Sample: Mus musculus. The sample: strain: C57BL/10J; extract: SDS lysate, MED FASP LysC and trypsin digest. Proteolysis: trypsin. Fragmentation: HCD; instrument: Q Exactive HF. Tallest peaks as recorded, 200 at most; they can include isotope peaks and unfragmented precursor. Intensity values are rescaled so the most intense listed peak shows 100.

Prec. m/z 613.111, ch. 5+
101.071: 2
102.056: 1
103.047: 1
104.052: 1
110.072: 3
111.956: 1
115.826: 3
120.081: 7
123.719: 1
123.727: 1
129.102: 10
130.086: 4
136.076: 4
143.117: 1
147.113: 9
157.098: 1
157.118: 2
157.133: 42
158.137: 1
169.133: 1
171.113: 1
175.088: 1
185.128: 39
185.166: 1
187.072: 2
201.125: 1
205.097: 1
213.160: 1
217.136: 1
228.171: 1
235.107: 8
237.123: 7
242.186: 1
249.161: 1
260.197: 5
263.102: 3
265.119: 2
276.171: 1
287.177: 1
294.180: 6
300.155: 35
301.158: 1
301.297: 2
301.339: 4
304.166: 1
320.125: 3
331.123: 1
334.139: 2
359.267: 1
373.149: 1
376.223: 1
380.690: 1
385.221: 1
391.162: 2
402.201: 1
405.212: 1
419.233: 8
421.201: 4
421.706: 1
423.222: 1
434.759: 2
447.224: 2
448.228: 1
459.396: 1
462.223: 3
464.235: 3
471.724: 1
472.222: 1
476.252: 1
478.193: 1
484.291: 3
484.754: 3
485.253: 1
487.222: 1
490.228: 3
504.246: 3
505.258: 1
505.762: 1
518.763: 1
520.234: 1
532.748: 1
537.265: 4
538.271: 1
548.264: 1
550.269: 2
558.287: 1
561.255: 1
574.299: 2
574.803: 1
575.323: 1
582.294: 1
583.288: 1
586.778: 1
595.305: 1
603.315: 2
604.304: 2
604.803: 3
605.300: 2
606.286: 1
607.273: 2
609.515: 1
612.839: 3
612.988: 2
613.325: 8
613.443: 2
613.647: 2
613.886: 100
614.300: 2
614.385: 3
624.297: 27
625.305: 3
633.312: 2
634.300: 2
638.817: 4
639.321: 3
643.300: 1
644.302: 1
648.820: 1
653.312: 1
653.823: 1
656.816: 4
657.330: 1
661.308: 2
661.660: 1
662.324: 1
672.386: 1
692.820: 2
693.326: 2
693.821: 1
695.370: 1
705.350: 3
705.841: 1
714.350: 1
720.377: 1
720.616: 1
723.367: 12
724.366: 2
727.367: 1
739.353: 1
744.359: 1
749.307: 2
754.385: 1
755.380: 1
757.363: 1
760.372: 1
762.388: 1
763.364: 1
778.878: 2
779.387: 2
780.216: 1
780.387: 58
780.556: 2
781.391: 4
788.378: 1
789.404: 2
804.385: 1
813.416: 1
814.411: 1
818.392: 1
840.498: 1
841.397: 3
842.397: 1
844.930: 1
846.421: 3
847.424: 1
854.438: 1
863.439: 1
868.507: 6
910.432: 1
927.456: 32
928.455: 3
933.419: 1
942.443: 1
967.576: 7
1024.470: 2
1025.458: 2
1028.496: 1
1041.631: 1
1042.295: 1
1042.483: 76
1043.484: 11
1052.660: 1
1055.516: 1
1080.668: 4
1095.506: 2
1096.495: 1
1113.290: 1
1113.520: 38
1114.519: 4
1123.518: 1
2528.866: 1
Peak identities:
101.071,imm(Q)
102.056,imm(E)
104.052,imm(M)
110.072,imm(H)
129.102,y1-H2O
130.086,y1-NH3
136.076,imm(Y)
147.113,y1
157.133,a2
158.137,a2 isotope
185.128,b2
300.155,int LEG
301.158,int LEG isotope
376.223,y3
380.690,b7++
421.201,y8++
421.706,y8++ isotope
462.223,b8++
471.724,y9++
472.222,int KPN[Deamidated]M
518.763,b9++
550.269,y5
583.288,b10++
586.778,y11++
609.515,parent-H2O^5
633.312,a6
643.300,b6-H2O
644.302,y12++
653.312,b12-H2O++
661.308,b6
662.324,b12++
692.820,y13++
693.326,y13++ isotope
744.359,y7
760.372,b7
813.416,y15++
841.397,y8
842.397,y8 isotope
942.443,y9
1024.470,y10-NH3
Assignment: ALSDHHVYLEGTLLKPN[Deamidated]MVTPGHACTQK (low, 60%)